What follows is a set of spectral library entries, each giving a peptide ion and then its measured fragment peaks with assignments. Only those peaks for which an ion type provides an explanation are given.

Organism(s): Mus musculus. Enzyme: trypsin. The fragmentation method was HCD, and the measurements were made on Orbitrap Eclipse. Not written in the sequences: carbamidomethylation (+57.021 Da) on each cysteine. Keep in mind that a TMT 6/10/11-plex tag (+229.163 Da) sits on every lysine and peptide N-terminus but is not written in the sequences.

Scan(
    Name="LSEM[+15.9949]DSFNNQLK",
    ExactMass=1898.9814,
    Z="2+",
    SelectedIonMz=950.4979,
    peaks={
    120.081: (57, "immonium F"),
    230.170: (1000, "intact tag"),
    315.259: (132, "a1"),
    343.254: (120, "b1"),
    376.275: (246, "y1"),
    402.291: (34, "a2"),
    430.285: (98, "b2"),
    489.359: (74, "y2"),
    531.333: (60, "a3"),
    559.328: (76, "b3"),
    600.392: (24, "y3-17"),
    731.459: (25, "y4"),
    757.391: (114, "b5-64"),
    844.423: (27, "b6-64"),
    845.502: (23, "y5"),
    918.499: (30, "precursor-64^2"),
    1079.599: (28, "y7"),
    1105.531: (28, "b8-64"),
    1219.576: (19, "b9-64")
}
)
Certainty: 0.99

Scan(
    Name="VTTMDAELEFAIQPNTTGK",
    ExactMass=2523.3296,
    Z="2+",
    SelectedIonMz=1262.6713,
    peaks={
    120.081: (43, "immonium F"),
    201.087: (27, "internal AE"),
    212.103: (41, "internal PN"),
    230.170: (1000, "intact tag"),
    243.134: (41, "internal EL"),
    301.244: (261, "a1"),
    313.151: (25, "internal PNT"),
    316.114: (29, "internal DAE"),
    329.238: (313, "b1"),
    348.122: (22, "internal TMD"),
    348.155: (21, "internal EFA"),
    376.276: (139, "y1"),
    390.202: (22, "internal LEF"),
    402.291: (34, "a2"),
    412.276: (21, "b2-18"),
    430.286: (187, "b2"),
    433.297: (187, "y2"),
    503.339: (60, "a3"),
    513.323: (51, "b3-18"),
    531.334: (163, "b3"),
    534.345: (119, "y3"),
    634.380: (34, "a4"),
    635.391: (98, "y4"),
    662.374: (80, "b4"),
    749.435: (43, "y5"),
    777.401: (506, "b5"),
    828.477: (27, "y6-18"),
    829.465: (22, "y6-17"),
    846.488: (302, "y6"),
    848.438: (164, "b6"),
    949.485: (74, "a7"),
    956.536: (27, "y7-18"),
    957.523: (65, "y7-17"),
    974.546: (30, "y7"),
    977.480: (346, "b7"),
    1062.569: (26, "a8"),
    1090.565: (107, "b8"),
    1191.611: (22, "a9"),
    1219.606: (168, "b9"),
    1366.675: (48, "b10"),
    1367.677: (63, "b10+i"),
    1437.711: (28, "b11"),
    1438.714: (46, "b11+i")
}
)
Certainty: 0.99